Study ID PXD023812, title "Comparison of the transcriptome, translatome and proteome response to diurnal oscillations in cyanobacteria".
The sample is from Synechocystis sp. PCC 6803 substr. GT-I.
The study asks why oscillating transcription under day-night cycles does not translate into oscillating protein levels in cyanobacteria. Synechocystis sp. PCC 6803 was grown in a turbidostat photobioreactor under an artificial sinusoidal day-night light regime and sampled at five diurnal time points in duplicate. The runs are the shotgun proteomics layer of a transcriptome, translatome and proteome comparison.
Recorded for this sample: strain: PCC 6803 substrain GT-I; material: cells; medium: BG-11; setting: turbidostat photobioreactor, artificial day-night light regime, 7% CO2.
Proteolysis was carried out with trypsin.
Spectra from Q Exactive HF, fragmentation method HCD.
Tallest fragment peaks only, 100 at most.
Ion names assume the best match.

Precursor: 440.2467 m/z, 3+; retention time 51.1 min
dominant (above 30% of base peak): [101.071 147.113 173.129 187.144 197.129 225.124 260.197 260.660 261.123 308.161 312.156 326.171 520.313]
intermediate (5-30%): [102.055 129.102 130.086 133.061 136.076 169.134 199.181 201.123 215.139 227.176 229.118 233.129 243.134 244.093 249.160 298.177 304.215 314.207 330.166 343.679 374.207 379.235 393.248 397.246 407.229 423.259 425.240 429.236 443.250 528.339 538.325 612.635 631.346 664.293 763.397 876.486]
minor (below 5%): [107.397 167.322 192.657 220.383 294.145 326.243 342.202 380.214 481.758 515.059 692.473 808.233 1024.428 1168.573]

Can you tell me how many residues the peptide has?
11 residues long.

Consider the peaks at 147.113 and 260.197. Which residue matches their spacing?
The step is 113.084; leucine or isoleucine (L/I) has residue mass 113.084 and matches it.

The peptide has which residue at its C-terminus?
Residue: lysine (K).

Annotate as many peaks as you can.
y1 (147.113); y2 (260.197); y3 (423.259); y4 (520.313); y4^2+ (260.660); y6 (763.397); y7 (876.486); b2 (243.134); b3 (330.166); b4 (443.250); y1-H2O (129.102); y1-NH3 (130.086); y5-NH3 (631.346); b2-H2O (225.124); b3-H2O (312.156); b4-H2O (425.240); b5-H2O (538.325); a1 (102.055); a2 (215.139); int. LS-CO (173.129); int. LL-CO (199.181); int. LS (201.123); int. LL (227.176); int. LD (229.118); int. PY-CO (233.129); int. DQ (244.093); int. PY (261.123); int. LSL (314.207); int. LLD (342.202); int. PYI (374.207); int. SLLD (429.236); imm. Q (101.071); imm. Y (136.076)

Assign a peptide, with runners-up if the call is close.
ELSLLDQPYIK, probability 99%

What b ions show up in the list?
b2, b3 and b4.

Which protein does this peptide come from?
Elongation factor Ts (tsf, P74070), residues 156 to 166.

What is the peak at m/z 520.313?
That peak, m/z 520.313, is y4: the last 4 residues (PYIK), charge 1+.